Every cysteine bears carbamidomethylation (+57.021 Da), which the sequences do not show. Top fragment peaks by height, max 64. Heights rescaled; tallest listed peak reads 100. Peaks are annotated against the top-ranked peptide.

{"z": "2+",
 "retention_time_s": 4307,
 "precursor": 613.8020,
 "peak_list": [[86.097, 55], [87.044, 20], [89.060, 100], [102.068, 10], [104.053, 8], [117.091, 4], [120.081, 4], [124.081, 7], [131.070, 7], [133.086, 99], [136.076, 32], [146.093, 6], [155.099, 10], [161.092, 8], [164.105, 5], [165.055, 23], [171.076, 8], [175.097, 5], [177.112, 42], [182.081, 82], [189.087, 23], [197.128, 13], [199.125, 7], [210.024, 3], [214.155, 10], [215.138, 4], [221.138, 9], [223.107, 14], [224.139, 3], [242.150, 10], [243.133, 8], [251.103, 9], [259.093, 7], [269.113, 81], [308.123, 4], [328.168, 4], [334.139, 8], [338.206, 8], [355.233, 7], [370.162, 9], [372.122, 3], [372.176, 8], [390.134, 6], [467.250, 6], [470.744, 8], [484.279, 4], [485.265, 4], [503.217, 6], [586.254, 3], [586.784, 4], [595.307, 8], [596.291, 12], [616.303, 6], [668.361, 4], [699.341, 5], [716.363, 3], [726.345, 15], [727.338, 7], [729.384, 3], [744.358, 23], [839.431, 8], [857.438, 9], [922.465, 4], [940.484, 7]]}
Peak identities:
y1	182.081
y2	269.113
y3	370.162
b2	242.150
b3	355.233
b4	484.279
b6	744.358
b7	857.438
y2-18	251.103
b2-18	224.139
b3-17	338.206
b4-17	467.250
b5-18	595.307
b5-17	596.291
b6-18	726.345
b6-17	727.338
b7-18	839.431
b8-18	940.484
a2	214.155
a6	716.363
int TS-28	161.092
int TS-18	171.076
int TS	189.087
int LT-18	197.128
int LT	215.138
int LE	243.133
int EE	259.093
int EEM-18	372.122
int LEE	372.176
int EEM	390.134
int LEEM	503.217
Imm-L/I	86.097
Imm-M	104.053
Imm-Y	136.076
Peptide: QLLEEMLTSY (99%)
Formula: C54H87N11O19S | Theoretical neutral mass: 1225.5900 Da | Bonds covered: 7 of 9 | Species: Homo sapiens | Order not shown by the fragments: Q1-L2, E5-M6

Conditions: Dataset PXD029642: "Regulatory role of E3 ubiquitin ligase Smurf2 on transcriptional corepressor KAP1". Derived from Homo sapiens. Sample conditions: strain: HEK293T; material: cells; genotype: FLAG-KAP1 overexpression. The digesting enzyme was trypsin. For these measurements the instrument was Q Exactive and fragmentation was done by HCD.